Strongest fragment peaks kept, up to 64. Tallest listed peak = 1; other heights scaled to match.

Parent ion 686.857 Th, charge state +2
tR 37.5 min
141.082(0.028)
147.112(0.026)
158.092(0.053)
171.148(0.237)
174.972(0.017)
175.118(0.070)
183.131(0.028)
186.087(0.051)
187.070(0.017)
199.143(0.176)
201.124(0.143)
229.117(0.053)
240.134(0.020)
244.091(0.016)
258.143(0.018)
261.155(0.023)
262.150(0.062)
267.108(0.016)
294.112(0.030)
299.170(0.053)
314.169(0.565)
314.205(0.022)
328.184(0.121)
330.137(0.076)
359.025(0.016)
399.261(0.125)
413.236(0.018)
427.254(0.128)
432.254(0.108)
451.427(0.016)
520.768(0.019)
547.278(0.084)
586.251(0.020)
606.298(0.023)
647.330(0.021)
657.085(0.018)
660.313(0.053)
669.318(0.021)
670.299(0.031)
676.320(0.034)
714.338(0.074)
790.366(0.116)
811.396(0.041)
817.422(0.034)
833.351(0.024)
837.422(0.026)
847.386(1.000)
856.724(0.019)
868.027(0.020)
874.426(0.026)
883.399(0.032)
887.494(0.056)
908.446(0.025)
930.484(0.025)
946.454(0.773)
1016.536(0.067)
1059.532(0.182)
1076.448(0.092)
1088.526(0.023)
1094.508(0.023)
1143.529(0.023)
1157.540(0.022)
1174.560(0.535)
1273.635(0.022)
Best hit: VVDIVGNEDAVSR - very high
Monoisotopic mass: 1371.6994 Da
Bond coverage: 11 of 12
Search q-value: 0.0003
Taxon: Arabidopsis thaliana
Neutral mass: 1371.699 Da
Residues whose order the peaks leave open: A10-V11
Fragment annotation:
  158.092 y1-NH3
  171.148 a2
  175.118 y1
  187.070 int. DA
  199.143 b2
  201.124 int. DI-CO
  229.117 int. DI
  240.134 int. AVS-H2O
  244.091 int. NE
  258.143 int. AVS
  262.150 y2
  314.169 b3
  328.184 int. VDI
  399.261 a4
  427.254 b4
  432.254 y4
  547.278 y5
  676.320 y6
  790.366 y7
  847.386 y8
  946.454 y9
  1059.532 y10
  1157.540 y11-NH3
  1174.560 y11
  1273.635 y12

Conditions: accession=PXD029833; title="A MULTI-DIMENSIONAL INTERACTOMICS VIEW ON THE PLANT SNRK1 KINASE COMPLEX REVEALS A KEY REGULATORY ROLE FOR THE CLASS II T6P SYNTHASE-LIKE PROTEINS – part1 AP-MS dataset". The biological material was derived from Arabidopsis thaliana. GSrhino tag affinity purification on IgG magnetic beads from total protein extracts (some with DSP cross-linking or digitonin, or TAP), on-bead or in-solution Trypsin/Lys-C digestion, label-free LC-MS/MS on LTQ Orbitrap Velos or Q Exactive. enzyme=trypsin.